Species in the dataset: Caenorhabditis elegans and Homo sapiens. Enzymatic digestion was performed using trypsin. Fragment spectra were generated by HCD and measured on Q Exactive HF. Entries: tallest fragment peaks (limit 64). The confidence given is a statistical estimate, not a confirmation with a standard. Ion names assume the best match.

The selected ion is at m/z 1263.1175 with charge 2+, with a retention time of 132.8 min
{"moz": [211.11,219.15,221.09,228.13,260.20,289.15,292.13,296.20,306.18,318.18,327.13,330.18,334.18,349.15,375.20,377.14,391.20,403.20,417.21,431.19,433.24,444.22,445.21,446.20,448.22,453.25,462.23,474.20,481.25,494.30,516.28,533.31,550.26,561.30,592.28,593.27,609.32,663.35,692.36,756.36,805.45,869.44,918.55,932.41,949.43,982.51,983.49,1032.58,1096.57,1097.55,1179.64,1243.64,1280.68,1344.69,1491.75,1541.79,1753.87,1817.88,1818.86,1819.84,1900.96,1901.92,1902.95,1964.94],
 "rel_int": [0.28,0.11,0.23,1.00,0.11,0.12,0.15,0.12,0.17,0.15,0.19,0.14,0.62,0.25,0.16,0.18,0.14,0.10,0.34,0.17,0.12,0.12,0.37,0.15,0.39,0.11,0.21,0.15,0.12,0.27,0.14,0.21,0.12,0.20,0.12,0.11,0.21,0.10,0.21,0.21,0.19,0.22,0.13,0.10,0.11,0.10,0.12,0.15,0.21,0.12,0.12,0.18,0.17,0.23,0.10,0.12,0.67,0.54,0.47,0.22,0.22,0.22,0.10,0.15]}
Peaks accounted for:
b2-NH3: 211.11
b2: 228.13
y2: 260.20
internal GIF: 318.18
internal PDN: 327.13
internal YGI: 334.18
internal QYG: 349.15
internal FNL: 375.20
internal DNF: 377.14
b3: 391.20
b4-NH3: 431.19
b4: 448.22
internal QYGI: 462.23
internal FPDN: 474.20
internal YGIF: 481.25
y4: 494.30
a5: 533.31
b5: 561.30
y5: 609.32
y6-CH4SO: 692.36
y6: 756.36
y7-CH4SO: 805.45
y7: 869.44
y8: 982.51
y9-CH4SO: 1032.58
y9: 1096.57
y10-CH4SO: 1179.64
y10: 1243.64
y11-CH4SO: 1280.68
y11: 1344.69
y12: 1491.75
y13-CH4SO: 1541.79
y15-CH4SO: 1753.87
y15: 1817.88
y16: 1964.94
Possible sequences:
#1 VQYGIFPDNFTFNLLM(ox)DSFIK 0.99
Chemical formula: C120H173N25O33S | Theoretical neutral mass: 2524.2348 Da | Explained intensity: 64% | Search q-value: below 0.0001 | Protein: Small ribosomal subunit protein mS27 (MRPS27, Q92552) | Location: 133-153 | Species: Homo sapiens | Observed mass: 2524.220 Da | Order not shown by the fragments: V1-Q2, P7-N9, S18-F19, I20-K21